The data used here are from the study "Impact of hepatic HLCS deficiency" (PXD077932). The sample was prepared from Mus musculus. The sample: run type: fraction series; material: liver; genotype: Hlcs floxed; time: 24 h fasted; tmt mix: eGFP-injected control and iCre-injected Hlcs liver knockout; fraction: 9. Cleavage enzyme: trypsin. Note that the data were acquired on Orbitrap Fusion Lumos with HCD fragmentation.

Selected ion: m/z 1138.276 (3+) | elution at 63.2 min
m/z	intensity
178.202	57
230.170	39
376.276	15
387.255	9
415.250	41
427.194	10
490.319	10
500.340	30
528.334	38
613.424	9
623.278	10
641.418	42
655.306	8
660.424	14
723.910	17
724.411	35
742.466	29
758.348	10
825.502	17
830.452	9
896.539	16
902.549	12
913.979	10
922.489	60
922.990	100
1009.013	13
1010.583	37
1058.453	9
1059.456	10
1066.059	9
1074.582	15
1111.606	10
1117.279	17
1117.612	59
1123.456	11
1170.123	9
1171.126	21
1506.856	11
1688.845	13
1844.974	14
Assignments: 376.28: y1 +K(tmt), 490.32: y2 +N, 660.42: y4 +GL, 387.26: y5++ +L, 902.55: y6 +E, 723.91: y11++, 922.49: y16++, 1170.12: y21++, 415.25: b2 +(tmt)-GQ, 528.33: b3 +I, 641.42: b4 +L, 742.47: b5 +T, 1074.58: b8 +M(ox)AN, 913.98: y16-NH3++, 825.50: b6-CH4SO, 896.54: b7-CH4SO, 1010.58: b8-CH4SO, 500.34: a3, 613.42: a4, 230.17: intact tag, 922.99: y16++ isotope
Rank 1: (tmt)-GQILTM(ox)ANPIIGN(deam)GGAPDTTARDELGLNK(tmt) 0.85; else none of these 0.15
Modified residues: a TMT 6/10/11-plex tag on the N-terminus, oxidation on M6, deamidation on N13 and a TMT 6/10/11-plex tag on K29
Matched intensity: 63%
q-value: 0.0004
Species: Mus musculus
Precursor neutral mass: 3411.806 Da